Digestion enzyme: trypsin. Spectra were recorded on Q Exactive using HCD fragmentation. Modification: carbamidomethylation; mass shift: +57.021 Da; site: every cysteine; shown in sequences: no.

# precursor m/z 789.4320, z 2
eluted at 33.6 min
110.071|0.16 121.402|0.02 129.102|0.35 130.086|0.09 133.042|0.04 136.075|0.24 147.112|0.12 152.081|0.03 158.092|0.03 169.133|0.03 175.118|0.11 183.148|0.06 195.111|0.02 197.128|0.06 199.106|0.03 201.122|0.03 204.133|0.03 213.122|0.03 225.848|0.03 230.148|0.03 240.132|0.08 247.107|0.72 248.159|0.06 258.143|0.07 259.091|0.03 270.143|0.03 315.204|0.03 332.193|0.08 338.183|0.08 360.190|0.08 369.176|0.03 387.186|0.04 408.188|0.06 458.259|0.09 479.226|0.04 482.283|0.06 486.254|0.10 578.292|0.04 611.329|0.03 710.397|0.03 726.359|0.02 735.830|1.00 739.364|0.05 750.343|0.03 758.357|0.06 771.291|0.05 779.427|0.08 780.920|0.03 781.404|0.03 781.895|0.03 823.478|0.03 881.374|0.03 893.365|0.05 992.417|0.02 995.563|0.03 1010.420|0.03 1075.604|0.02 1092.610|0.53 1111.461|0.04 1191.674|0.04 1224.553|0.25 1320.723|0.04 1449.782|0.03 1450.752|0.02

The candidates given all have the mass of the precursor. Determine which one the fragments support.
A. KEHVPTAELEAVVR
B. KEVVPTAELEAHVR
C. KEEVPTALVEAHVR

C: KEEVPTALVEAHVR. How many b and y ions match? 4 for A, 6 for B and 13 for C.

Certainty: 99%
Marked peaks:
110.071 → imm. H
158.092 → y1-NH3
175.118 → y1
230.148 → a2
240.132 → b2-H2O
258.143 → b2
270.143 → int PTA
369.176 → b3-H2O
387.186 → b3
458.259 → a4
482.283 → y4
486.254 → b4
611.329 → y5
710.397 → y6
780.920 → parent-NH3 2+
823.478 → y7
995.563 → y9
1075.604 → y10-NH3
1092.610 → y10
1191.674 → y11
1320.723 → y12
1449.782 → y13